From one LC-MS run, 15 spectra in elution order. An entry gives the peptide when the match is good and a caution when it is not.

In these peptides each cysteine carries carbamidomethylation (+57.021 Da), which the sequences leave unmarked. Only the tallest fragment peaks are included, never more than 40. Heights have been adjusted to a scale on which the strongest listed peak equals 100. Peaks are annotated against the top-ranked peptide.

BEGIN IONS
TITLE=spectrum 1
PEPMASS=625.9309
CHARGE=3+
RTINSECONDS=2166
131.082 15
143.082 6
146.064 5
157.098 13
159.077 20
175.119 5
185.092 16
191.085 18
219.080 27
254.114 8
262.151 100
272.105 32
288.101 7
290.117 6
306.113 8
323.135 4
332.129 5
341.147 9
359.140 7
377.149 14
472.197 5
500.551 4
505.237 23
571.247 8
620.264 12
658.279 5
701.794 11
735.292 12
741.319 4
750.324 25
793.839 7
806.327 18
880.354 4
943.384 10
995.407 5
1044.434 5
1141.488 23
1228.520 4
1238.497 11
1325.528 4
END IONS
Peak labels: 175.119 -> y1 +R, 262.151 -> y2 +S, 505.237 -> y5 +AGD, 620.264 -> y6 +D, 806.327 -> y8 +AD, 943.384 -> y9 +H, 472.197 -> y9++, 1044.434 -> y10 +T, 1228.520 -> y12 +SP, 658.279 -> y13++ +S, 701.794 -> y14++ +S, 750.324 -> y15++ +P, 793.839 -> y16++ +S, 159.077 -> b2 +AS, 290.117 -> b3 +M, 377.149 -> b4 +S, 735.292 -> b8, 1141.488 -> b12, 571.247 -> b12++, 741.319 -> y15-H2O++, 272.105 -> b3-H2O, 359.140 -> b4-H2O, 131.082 -> a2, 157.098 -> internal SP-CO, 185.092 -> internal SP, 191.085 -> internal SM-CO, 219.080 -> internal SM, 288.101 -> internal SMS-H2O, 306.113 -> internal SMS
Candidate peptides:
1) ASMSPSSSPTHADDAGDSR [0.99]

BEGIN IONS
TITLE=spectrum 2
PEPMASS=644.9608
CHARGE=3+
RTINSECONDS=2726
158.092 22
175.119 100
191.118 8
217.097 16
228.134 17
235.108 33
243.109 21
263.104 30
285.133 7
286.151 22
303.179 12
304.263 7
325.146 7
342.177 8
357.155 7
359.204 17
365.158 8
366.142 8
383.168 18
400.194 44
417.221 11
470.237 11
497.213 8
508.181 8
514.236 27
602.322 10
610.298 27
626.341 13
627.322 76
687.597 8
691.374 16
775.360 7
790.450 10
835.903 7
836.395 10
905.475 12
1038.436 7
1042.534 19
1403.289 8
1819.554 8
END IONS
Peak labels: 175.119 -> y1 +R, 691.374 -> y7, 790.450 -> y8 +V, 905.475 -> y9 +D, 1042.534 -> y10 +H, 835.903 -> y16++, 263.104 -> b2 +FD, 158.092 -> y1-NH3, 235.108 -> a2, 228.134 -> internal VGA
Candidate peptides:
1) FDSSTSEHHDVGATTSVR [0.90]

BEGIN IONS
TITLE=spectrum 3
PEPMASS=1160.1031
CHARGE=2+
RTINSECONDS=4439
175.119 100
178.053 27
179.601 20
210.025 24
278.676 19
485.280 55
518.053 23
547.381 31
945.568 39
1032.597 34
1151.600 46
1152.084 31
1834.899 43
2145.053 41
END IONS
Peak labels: 175.119 -> y1 +R, 1834.899 -> y19, 485.280 -> b5, 945.568 -> b9, 1032.597 -> b10 +S, 2145.053 -> b23, 1151.600 -> precursor-NH3++
Candidate peptides:
1) RGATVPLIHSPTMSAGQGGGPATR [0.60]
2) something else [0.40]

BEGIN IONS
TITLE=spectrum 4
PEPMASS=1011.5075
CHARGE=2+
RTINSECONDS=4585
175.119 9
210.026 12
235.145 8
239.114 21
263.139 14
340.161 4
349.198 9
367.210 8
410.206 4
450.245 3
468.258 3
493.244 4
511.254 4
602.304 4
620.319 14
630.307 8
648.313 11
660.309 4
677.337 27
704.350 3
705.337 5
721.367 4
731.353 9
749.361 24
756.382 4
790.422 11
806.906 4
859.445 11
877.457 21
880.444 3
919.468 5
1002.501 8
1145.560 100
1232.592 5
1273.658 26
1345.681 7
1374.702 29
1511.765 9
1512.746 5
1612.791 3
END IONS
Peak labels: 175.119 -> y1 +R, 677.337 -> y6, 790.422 -> y7 +L, 919.468 -> y8 +E, 1145.560 -> y10 +PE, 1273.658 -> y11 +K, 1374.702 -> y12 +T, 1511.765 -> y13 +H, 756.382 -> y13++, 1612.791 -> y14 +T, 806.906 -> y14++, 880.444 -> y15++ +F, 263.139 -> b2 +VY, 410.206 -> b3 +F, 511.254 -> b4 +T, 648.313 -> b5 +H, 749.361 -> b6 +T, 877.457 -> b7 +K, 1232.592 -> b10 +PEE, 1345.681 -> b11 +L, 660.309 -> y6-NH3, 493.244 -> b4-H2O, 630.307 -> b5-H2O, 731.353 -> b6-H2O, 859.445 -> b7-H2O, 235.145 -> a2, 620.319 -> a5, 721.367 -> a6, 1002.501 -> precursor-H2O++, 239.114 -> internal TH, 340.161 -> internal THT, 349.198 -> internal HTK-H2O, 367.210 -> internal HTK, 468.258 -> internal THTK
Candidate peptides:
1) VYFTHTKPEELPGGYQR [0.99]

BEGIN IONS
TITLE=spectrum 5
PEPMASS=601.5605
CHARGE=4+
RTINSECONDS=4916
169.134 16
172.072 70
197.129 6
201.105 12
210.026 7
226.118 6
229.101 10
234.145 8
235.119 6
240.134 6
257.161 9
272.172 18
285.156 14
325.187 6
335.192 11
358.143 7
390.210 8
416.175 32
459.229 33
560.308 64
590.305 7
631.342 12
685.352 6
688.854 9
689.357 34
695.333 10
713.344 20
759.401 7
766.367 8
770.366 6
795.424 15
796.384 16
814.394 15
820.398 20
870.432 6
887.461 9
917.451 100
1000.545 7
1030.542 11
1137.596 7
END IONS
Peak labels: 234.145 -> y2 +SK, 335.192 -> y3 +T, 560.308 -> y5 +PQ, 631.342 -> y6 +A, 759.401 -> y7 +Q, 887.461 -> y8 +Q, 1000.545 -> y9 +L, 1137.596 -> y10 +H, 795.424 -> y14++, 416.175 -> b3 +FMH, 713.344 -> b6 +PSL, 814.394 -> b7 +T, 870.432 -> y8-NH3, 688.854 -> y12-NH3++, 695.333 -> b6-H2O, 796.384 -> b7-H2O, 685.352 -> a6, 325.187 -> internal PVQ, 590.305 -> internal PVQQH
Candidate peptides:
1) FMHPSLTPVQQHLQQAPQTSK [0.99]

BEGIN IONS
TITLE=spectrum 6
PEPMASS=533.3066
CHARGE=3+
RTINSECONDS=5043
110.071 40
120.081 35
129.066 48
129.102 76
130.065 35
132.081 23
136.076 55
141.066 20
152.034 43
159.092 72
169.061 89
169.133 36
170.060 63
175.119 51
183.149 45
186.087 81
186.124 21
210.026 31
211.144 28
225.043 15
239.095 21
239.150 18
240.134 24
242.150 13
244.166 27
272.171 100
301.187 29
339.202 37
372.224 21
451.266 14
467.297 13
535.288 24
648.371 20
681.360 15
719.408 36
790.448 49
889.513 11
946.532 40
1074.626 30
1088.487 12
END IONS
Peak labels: 244.166 -> y2 +PK, 301.187 -> y3 +G, 372.224 -> y4 +A, 535.288 -> y5 +Y, 648.371 -> y6 +L, 719.408 -> y7 +A, 790.448 -> y8 +A, 889.513 -> y9 +V, 946.532 -> y10 +G, 1074.626 -> y11 +K, 186.087 -> b2 +GQ, 129.102 -> y1-H2O, 169.061 -> b2-NH3, 242.150 -> internal VAA, 339.202 -> internal QPL, 467.297 -> internal PLQK, 136.076 -> immonium Y
Candidate peptides:
1) GQPLQKGVAALYAGPK [0.99]

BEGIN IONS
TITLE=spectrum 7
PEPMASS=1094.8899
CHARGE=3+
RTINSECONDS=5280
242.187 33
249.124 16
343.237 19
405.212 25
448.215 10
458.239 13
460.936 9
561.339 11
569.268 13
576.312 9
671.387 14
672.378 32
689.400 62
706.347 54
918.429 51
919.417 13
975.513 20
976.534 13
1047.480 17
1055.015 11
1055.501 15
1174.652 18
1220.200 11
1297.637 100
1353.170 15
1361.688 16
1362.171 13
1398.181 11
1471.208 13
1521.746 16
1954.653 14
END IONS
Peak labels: 706.347 -> y6, 918.429 -> y8 +PD, 1047.480 -> y9 +E, 1055.015 -> y19++, 1297.637 -> y24++, 1361.688 -> y25++ +Q, 242.187 -> b2 +IK, 343.237 -> b3 +T, 561.339 -> b5 +FA, 689.400 -> b6 +Q, 1174.652 -> b11, 1353.170 -> y25-NH3++, 671.387 -> b6-H2O, 672.378 -> b6-NH3, 249.124 -> internal TF
Candidate peptides:
1) IKTFAQPAAFVPPRVSESATHEPDTQQSSR [0.90]

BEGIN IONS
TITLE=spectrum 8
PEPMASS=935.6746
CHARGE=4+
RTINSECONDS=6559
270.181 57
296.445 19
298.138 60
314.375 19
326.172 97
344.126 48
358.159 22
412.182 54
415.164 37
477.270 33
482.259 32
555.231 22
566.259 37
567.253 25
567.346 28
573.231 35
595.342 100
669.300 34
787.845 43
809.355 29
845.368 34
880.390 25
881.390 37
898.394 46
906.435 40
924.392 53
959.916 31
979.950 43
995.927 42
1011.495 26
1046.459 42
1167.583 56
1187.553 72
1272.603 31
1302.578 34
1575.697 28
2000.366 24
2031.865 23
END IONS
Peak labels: 477.270 -> y5, 906.435 -> y8 +HYE, 1187.553 -> y11 +GSH, 1302.578 -> y12 +D, 787.845 -> y16++, 845.368 -> y17++ +D, 924.392 -> y19++ +SA, 959.916 -> y20++ +A, 270.181 -> b3 +GVL, 482.259 -> b5 +PD, 595.342 -> b6 +L, 1167.583 -> b12, 298.138 -> internal PAE, 326.172 -> internal LPD, 344.126 -> internal PMD, 412.182 -> internal PAEN, 415.164 -> internal PMDA
Candidate peptides:
1) GVLPDLPMDASAPAENATAASADGGGTDGSHHYESKGSV [0.90]

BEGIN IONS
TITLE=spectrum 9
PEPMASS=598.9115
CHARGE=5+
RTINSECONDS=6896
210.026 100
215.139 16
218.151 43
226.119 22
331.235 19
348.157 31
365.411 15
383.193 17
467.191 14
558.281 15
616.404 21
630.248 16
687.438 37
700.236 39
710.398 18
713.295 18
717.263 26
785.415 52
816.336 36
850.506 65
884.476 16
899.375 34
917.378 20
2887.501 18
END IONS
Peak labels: 218.151 -> y2 +AK, 331.235 -> y3 +L, 616.404 -> y6 +TAL, 687.438 -> y7 +A, 717.263 -> b5, 816.336 -> b6 +V, 917.378 -> b7 +T, 899.375 -> b7-H2O, 467.191 -> internal HDDV
Candidate peptides:
1) WYHDDVTVSTIRPTEPYDKATALLAK [0.90]

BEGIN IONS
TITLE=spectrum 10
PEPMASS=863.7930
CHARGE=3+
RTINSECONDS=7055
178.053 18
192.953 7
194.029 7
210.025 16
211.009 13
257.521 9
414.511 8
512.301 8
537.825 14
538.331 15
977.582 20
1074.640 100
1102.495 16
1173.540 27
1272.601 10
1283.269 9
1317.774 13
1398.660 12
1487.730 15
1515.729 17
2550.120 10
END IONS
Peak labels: 977.582 -> y9, 1074.640 -> y10 +P, 537.825 -> y10++, 1317.774 -> y13 +GSV, 1102.495 -> b9, 1173.540 -> b10 +A, 1272.601 -> b11 +V, 1515.729 -> b14 +GSV, 1398.660 -> b13-H2O, 1487.730 -> a14, 538.331 -> y10++ isotope
Candidate peptides:
1) RTELQTEEDAVGSVPPLHLTAGLR [0.60]
2) something else [0.40]

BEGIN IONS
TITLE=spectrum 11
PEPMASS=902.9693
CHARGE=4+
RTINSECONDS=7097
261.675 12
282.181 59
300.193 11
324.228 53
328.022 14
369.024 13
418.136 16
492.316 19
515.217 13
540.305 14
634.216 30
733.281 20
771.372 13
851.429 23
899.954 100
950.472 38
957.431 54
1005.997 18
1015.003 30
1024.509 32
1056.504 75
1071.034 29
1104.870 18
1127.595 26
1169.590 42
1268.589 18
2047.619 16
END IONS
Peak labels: 851.429 -> y16++, 899.954 -> y17++ +P, 950.472 -> y18++ +T, 1071.034 -> y20++ +IQ, 300.193 -> b3 +LSV, 1127.595 -> b11, 771.372 -> y8-NH3, 1005.997 -> y19-NH3++, 282.181 -> b3-H2O, 492.316 -> b5-H2O, 324.228 -> internal PLL, 540.305 -> internal PLLSE
Candidate peptides:
1) LSVPLLSECAGEVLIQTPPAHHEVRSPAGASTER [0.60]
2) something else [0.40]

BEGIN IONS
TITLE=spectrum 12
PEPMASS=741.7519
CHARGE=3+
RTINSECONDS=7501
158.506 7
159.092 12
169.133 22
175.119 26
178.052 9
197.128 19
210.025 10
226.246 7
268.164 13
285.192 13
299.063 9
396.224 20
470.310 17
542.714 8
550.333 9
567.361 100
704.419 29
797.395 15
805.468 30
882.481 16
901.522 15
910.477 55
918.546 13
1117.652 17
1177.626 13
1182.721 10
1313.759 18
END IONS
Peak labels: 175.119 -> y1 +R, 470.310 -> y4 +PVV, 567.361 -> y5 +P, 704.419 -> y6 +H, 805.468 -> y7 +T, 918.546 -> y8 +L, 1117.652 -> y10 +AQ, 1313.759 -> y12 +PV, 797.395 -> b7, 910.477 -> b8 +I, 1177.626 -> b11 +PVA, 550.333 -> y5-NH3, 901.522 -> y8-NH3, 882.481 -> a8, 169.133 -> internal PV-CO, 197.128 -> internal PV, 268.164 -> internal PVA, 396.224 -> internal PVAQ
Candidate peptides:
1) GRTFTFSIPVAQLTHPPVVR [0.99]

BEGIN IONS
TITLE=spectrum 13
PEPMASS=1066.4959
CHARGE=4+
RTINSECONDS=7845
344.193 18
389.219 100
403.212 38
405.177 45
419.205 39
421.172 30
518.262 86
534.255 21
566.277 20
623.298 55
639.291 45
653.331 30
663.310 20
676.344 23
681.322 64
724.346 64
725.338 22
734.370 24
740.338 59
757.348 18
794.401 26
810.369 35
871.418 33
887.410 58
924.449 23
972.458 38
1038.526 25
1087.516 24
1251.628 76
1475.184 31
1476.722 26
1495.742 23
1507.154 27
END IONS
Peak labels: 403.212 -> y3 +PMR, 566.277 -> y4 +Y, 623.298 -> y5 +G, 724.346 -> y6 +T, 871.418 -> y7 +F, 972.458 -> y8 +T, 389.219 -> b3 +IFQ, 518.262 -> b4 +E, 681.322 -> b5 +Y, 1251.628 -> b10, 663.310 -> b5-H2O, 653.331 -> a5, 405.177 -> internal FQE, 421.172 -> internal QEY, 534.255 -> internal QEYI
Candidate peptides:
1) IFQEYIEEKAPGAWQLEDERHM(+15.99)SPEFNTFTGYPMR [0.90]

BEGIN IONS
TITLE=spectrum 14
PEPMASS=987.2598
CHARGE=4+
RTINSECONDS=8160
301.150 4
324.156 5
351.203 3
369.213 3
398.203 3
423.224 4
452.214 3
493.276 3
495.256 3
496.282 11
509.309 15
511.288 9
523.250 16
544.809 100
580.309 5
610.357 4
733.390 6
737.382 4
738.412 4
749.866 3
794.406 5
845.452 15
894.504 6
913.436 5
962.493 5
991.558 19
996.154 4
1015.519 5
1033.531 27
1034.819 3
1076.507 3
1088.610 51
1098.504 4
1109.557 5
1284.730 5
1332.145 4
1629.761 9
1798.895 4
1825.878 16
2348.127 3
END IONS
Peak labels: 509.309 -> y5, 610.357 -> y6 +T, 738.412 -> y7 +Q, 894.504 -> y9 +GV, 991.558 -> y10 +P, 496.282 -> y10++, 1088.610 -> y11 +P, 544.809 -> y11++, 1284.730 -> y13 +PV, 301.150 -> b4, 398.203 -> b5 +P, 511.288 -> b6 +L, 737.382 -> b8 +PE, 794.406 -> b9 +G, 962.493 -> b11 +PA, 1033.531 -> b12 +A, 493.276 -> b6-H2O, 1015.519 -> b12-H2O, 324.156 -> internal PPE, 351.203 -> internal VPPG, 369.213 -> internal ASPL, 423.224 -> internal PPEV, 452.214 -> internal PEGPA, 523.250 -> internal PEGPAA, 580.309 -> internal PPGVQT
Candidate peptides:
1) AAASPLPEGPAAPPEVYMPFHPFVGMPVPPGVQTPPAPK [0.90]

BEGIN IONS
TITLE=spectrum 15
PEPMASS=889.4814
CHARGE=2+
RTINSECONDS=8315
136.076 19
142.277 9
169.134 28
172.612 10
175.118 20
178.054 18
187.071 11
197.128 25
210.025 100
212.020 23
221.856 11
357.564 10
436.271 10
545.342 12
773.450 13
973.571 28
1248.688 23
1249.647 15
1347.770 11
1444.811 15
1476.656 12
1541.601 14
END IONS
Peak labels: 175.118 -> y1 +R, 545.342 -> y4 +ELK, 773.450 -> y6 +LD, 973.571 -> y8 +SI, 1248.688 -> y10 +FQ, 1347.770 -> y11 +V, 1444.811 -> y12 +P, 187.071 -> b2 +EG
Candidate peptides:
1) EGFPVFQSILDELKR [0.99]

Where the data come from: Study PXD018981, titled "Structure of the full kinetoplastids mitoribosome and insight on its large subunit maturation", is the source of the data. The study's record names Leishmania tarentolae and Trypanosoma cruzi cruzi. Cleavage enzyme: trypsin. For these measurements the instrument was Q Exactive and fragmentation was done by HCD.